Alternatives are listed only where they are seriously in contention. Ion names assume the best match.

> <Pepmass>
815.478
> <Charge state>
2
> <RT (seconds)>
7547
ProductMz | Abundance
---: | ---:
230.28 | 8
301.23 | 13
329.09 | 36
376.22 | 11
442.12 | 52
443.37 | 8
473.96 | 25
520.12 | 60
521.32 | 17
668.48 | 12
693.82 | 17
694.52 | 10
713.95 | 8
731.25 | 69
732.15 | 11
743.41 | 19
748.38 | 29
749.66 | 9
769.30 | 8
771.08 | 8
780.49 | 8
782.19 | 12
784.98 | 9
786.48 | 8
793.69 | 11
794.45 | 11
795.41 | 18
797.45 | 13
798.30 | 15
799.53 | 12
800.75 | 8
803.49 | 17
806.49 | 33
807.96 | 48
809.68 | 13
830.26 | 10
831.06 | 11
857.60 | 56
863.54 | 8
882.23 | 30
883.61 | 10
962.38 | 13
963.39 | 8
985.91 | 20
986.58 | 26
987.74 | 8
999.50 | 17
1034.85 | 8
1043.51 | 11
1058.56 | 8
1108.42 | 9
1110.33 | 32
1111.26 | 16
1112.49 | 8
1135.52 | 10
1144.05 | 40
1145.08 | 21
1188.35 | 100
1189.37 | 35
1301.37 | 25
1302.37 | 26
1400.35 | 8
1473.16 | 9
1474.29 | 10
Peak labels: 329.09 is b1, 376.22 is y1, 442.12 is b2, 520.12 is y3, 748.38 is y5, 806.49 is parent-H2O(2+), 882.23 is b6, 962.38 is y7, 963.39 is y7+i, 1110.33 is b8, 1111.26 is b8+i, 1188.35 is y9, 1189.37 is y9+i, 1301.37 is y10
Proposed sequence: (+229.16)-VLPEVDLDSGK(+229.16)
Probability correct: 99%
Modifications: a TMT 6/10/11-plex tag on the N-terminus and a TMT 6/10/11-plex tag on K11 | Share of listed intensity explained: 38% | Cleavages seen: 6 of 10 | Order not shown by the fragments: P3-E4, V5-D6, L7-D8, S9-G10

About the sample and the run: The study covers Homo sapiens and Mus musculus. The sample: material: hippocampus; tmt channels: Ubqln2 knockout and wild type littermates mixed; method: TMT10-plex SPS-MS3, Orbitrap Fusion; fraction: 5. The protease here was trypsin. Peptide fragmentation: CID. Expect fragment mass errors of up to 0.5 m/z.